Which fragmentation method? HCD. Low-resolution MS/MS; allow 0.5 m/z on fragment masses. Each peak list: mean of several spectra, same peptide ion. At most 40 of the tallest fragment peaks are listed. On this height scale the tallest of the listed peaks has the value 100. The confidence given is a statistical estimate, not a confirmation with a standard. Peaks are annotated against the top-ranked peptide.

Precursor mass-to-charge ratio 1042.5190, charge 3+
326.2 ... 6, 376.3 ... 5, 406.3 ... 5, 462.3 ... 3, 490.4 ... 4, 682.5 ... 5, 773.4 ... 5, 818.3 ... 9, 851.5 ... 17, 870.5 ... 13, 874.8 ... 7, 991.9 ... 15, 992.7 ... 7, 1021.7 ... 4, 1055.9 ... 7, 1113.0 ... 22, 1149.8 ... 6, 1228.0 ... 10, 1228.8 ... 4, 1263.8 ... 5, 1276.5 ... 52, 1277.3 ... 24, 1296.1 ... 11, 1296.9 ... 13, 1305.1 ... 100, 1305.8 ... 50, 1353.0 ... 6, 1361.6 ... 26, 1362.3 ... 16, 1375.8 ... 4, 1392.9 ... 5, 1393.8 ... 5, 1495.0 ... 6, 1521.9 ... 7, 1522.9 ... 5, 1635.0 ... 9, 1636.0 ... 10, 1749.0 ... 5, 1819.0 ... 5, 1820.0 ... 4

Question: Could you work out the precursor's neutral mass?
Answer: M = (m/z − 1.00728) × 3 = 3124.535 Da.

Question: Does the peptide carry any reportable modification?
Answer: No, none to report.

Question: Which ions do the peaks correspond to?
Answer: [(1263.8, "y11"), (1392.9, "y12 +E"), (1521.9, "y13 +E"), (1635.0, "y14 +L"), (818.3, "y14²⁺"), (874.8, "y15²⁺ +I"), (1819.0, "y16 +A"), (991.9, "y17²⁺ +Y"), (1055.9, "y18²⁺ +Q"), (1113.0, "y19²⁺ +N"), (1228.0, "y21²⁺ +DD"), (1276.5, "y22²⁺ +P"), (851.5, "y22³⁺"), (1305.1, "y23²⁺ +G"), (870.5, "y23³⁺"), (1375.8, "y12-NH3"), (490.4, "a5"), (1296.1, "y23-H2O²⁺ or y23-NH3²⁺"), (1361.6, "y24²⁺ or b13-NH3"), (1393.8, "y12+i"), (1522.9, "y13+i"), (1636.0, "y14+i"), (1820.0, "y16+i")]

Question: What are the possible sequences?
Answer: DAAFLGPDDNQYAILEEDRTGLNLFSLK [very high, 99%]

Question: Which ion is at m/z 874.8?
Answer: The peak at m/z 874.8 is assigned to y15²⁺, which represents the last 15 residues (ILEEDRTGLNLFSLK), charge 2+.

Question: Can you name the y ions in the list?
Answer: y11, y12, y13, y14, y15, y16, y17, y18, y19, y21, y22 and y23.

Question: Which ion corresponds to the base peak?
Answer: m/z 1305.1 represents y23²⁺, namely the last 23 residues (GPDDNQYAILEEDRTGLNLFSLK), charge 2+.